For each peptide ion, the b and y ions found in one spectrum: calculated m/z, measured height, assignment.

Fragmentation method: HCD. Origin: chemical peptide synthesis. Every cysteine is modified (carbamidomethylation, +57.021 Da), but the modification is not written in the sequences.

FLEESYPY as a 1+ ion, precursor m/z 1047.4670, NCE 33
182.081 20 y1+
261.160 410 b2+
279.134 999 y2+
390.202 280 b3+
442.197 160 y3+
519.245 110 b4+
606.277 70 b5+
769.340 20 b6+

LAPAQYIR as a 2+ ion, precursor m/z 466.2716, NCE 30
175.119 50 y1+
185.128 100 b2+
288.203 20 y2+
374.211 999 y6++
409.730 30 y7++
451.266 100 y3+
579.325 310 y4+
650.362 360 y5+
747.415 450 y6+
818.452 30 y7+

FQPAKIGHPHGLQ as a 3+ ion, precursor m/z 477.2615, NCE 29
147.076 400 y1+
260.160 50 y2+
276.134 589 b2+
317.182 10 y3+
454.241 40 y4+
493.780 120 y9++
529.299 90 y10++
551.294 190 y5+
557.301 10 b10++
577.825 999 y11++
585.812 30 b11++
642.354 40 b12++
688.353 20 y6+
745.374 110 y7+
858.458 90 y8+
986.553 50 y9+
1057.590 30 y10+

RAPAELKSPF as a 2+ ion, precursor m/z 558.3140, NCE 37
166.086 40 y1+
228.146 40 b2+
263.139 999 y2+
350.171 130 y3+
396.235 40 b4+
427.248 130 b8++
475.775 20 b9++
478.266 20 y4+
480.263 10 y9++
525.278 370 b5+
638.362 210 b6+
766.457 410 b7+
853.489 160 b8+

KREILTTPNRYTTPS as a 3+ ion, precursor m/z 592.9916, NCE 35
106.050 30 y1+
203.103 999 y2+
285.203 20 b2+
304.150 40 y3+
371.235 20 b6++
414.246 20 b3+
421.758 20 b7++
468.233 20 y8++
527.330 20 b4+
605.357 60 b10++
640.414 30 b5+
686.888 10 b11++
737.412 50 b12++
741.462 30 b6+
787.936 160 b13++
838.405 20 y7+
842.509 30 b7+
935.458 120 y8+

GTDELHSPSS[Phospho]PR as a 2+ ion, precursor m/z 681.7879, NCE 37
159.076 60 b2+
175.119 260 y1+
272.172 999 y2+
274.103 110 b3+
403.146 150 b4+
516.230 40 b5+
623.255 100 y5+
653.289 160 b6+
710.287 60 y6+
740.321 140 b7+
847.346 60 y7+

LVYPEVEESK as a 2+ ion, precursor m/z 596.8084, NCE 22
213.160 529 b2+
234.145 20 y2+
376.223 230 b3+
409.201 100 y7++
490.732 999 y8++
591.298 10 y5+
720.341 20 y6+
817.394 579 y7+
980.457 460 y8+
1079.526 20 y9+

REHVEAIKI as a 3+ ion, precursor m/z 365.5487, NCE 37
132.102 140 y1+
212.109 170 b3++
260.197 170 y2+
261.643 100 b4++
286.151 280 b2+
326.164 350 b5++
361.683 90 b6++
373.281 10 y3+
423.210 999 b3+
522.278 130 b4+
651.321 430 b5+
722.358 210 b6+
835.442 10 b7+

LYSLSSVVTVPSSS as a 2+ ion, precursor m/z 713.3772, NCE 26
106.050 10 y1+
193.082 100 y2+
277.155 30 b2+
280.114 30 y3+
364.187 20 b3+
377.167 999 y4+
476.235 60 y5+
577.283 20 y6+
676.351 50 y7+
750.403 30 b7+
849.472 30 b8+
950.519 20 b9+
1049.588 20 b10+

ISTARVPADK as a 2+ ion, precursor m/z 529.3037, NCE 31
147.113 50 y1+
201.123 30 b2+
262.140 40 y2+
429.246 30 y8++
430.230 40 y4+
472.762 70 y9++
529.309 999 b5+
628.378 40 b6+
756.436 20 y7+
796.468 40 b8+
857.484 70 y8+
911.495 100 b9+
944.516 100 y9+

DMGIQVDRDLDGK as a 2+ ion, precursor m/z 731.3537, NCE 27
147.113 240 y1+
204.134 999 y2+
247.075 140 b2+
304.096 589 b3+
319.161 190 y3+
417.180 210 b4+
432.245 280 y4+
523.267 180 y9++
545.239 100 b5+
579.809 90 y10++
608.320 579 y11++
673.840 909 y12++
703.373 240 y6+
818.400 140 y7+
917.469 350 y8+
1030.462 260 b9+
1045.527 589 y9+
1143.546 220 b10+
1215.633 150 y11+
1258.573 879 b11+

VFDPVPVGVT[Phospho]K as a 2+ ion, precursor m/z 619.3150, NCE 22
147.113 20 y1+
247.144 480 b2+
328.127 20 y2+
362.171 659 b3+
438.733 230 y8++
459.224 50 b4+
484.217 40 y4+
496.247 310 y9++
558.292 160 b5+
569.781 110 y10++
680.338 470 y6+
754.413 20 b7+
779.406 40 y7+
876.459 999 y8+
910.503 20 b9+
991.486 939 y9+
1138.554 70 y10+

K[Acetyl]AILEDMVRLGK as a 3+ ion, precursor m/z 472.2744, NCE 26
147.113 40 y1+
204.134 40 y2+
242.150 360 b2+
286.698 10 y5++
317.218 30 y3+
352.218 180 y6++
355.234 260 b3+
409.731 100 y7++
468.318 60 b4+
473.319 100 y4+
474.253 170 y8++
530.795 609 y9++
549.802 30 b9++
572.388 150 y5+
587.337 999 y10++
597.361 20 b5+
622.855 519 y11++
634.855 20 b11++
703.428 90 y6+
712.388 80 b6+
818.455 170 y7+
843.428 10 b7+
947.498 240 y8+
1060.582 100 y9+